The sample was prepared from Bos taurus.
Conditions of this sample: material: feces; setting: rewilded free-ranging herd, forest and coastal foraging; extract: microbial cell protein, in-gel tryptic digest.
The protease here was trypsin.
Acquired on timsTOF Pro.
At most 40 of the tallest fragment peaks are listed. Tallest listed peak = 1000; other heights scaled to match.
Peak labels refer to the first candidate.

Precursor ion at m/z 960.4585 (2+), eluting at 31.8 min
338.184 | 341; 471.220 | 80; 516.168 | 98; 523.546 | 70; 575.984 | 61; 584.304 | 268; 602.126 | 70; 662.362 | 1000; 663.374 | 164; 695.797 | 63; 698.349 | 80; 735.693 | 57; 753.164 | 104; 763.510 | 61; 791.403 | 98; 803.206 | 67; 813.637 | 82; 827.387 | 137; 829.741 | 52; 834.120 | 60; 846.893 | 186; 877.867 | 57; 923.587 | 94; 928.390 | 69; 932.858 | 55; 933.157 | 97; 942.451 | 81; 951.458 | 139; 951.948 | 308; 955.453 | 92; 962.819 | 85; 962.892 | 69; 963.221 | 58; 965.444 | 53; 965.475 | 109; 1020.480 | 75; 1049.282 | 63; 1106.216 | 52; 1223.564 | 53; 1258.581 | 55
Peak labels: y2 +YR at 338.184; y5 +PNI at 662.362; y6 +E at 791.403; y8 +SS at 965.475; y14++ at 846.893; b4 at 471.220; b5 +L at 584.304; b6 +N at 698.349; b7 +E at 827.387; b8 +Q at 955.453; precursor-H2O++ at 951.458; precursor-NH3++ at 951.948
Sequences that fit:
* [+57.0215]-AVDQLNEQSSEPNIYR	75%
* something unlisted	25%
Observed mass: 1918.902 Da